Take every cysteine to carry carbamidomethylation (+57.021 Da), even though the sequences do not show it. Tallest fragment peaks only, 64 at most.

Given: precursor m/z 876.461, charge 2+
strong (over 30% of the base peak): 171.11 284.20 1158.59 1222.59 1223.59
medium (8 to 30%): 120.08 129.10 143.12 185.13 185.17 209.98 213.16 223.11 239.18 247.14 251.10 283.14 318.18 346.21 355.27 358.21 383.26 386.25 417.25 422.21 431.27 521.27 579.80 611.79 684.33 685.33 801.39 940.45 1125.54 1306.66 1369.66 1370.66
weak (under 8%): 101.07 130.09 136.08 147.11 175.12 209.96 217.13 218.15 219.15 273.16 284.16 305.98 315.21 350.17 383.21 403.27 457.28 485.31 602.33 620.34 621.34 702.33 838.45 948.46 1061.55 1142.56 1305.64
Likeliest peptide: VALVFPGQGAQYVGM[+15.9949]AK - 99%
Elemental formula: C80H126N20O22S | Share of listed intensity explained: 75% | Bond coverage: 11 of 16 | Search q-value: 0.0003 | Protein match: Malonyl CoA-acyl carrier protein transacylase (fabD, Q18B46) | Position in protein: 4-20 | Species: Clostridioides difficile | Observed mass: 1750.907 Da | Order not shown by the fragments: V1-A2, G7-Q8, G9-Q11, G14-M15
Assignments:
* 101.07 = imm Q
* 120.08 = imm F
* 129.10 = y1-H2O
* 130.09 = y1-NH3
* 136.08 = imm Y
* 143.12 = a2
* 147.11 = y1
* 171.11 = b2
* 185.13 = int. AL
* 185.17 = int. LV-CO
* 213.16 = int. LV
* 218.15 = y2
* 219.15 = int. VF-CO
* 247.14 = int. VF
* 283.14 = int. PGQ
* 284.20 = b3
* 355.27 = a4
* 358.21 = y4-CH4SO
* 383.26 = b4
* 422.21 = y4
* 431.27 = int. ALVF
* 457.28 = y5-CH4SO
* 521.27 = y5
* 579.80 = y12-CH4SO++
* 611.79 = y12++
* 620.34 = y6-CH4SO
* 684.33 = y6
* 685.33 = y13++
* 940.45 = y9
* 1125.54 = y11
* 1158.59 = y12-CH4SO
* 1222.59 = y12
* 1223.59 = y12 isotope
* 1369.66 = y13
* 1370.66 = y13 isotope

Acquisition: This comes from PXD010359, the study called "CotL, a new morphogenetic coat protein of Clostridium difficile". The sample derives from Clostridioides difficile 630. Sample conditions: strain: 630; material: spores; extract: total spore proteins, urea 8 M. Peptides were generated by digestion with trypsin. Spectra were recorded on Q Exactive HF using HCD fragmentation.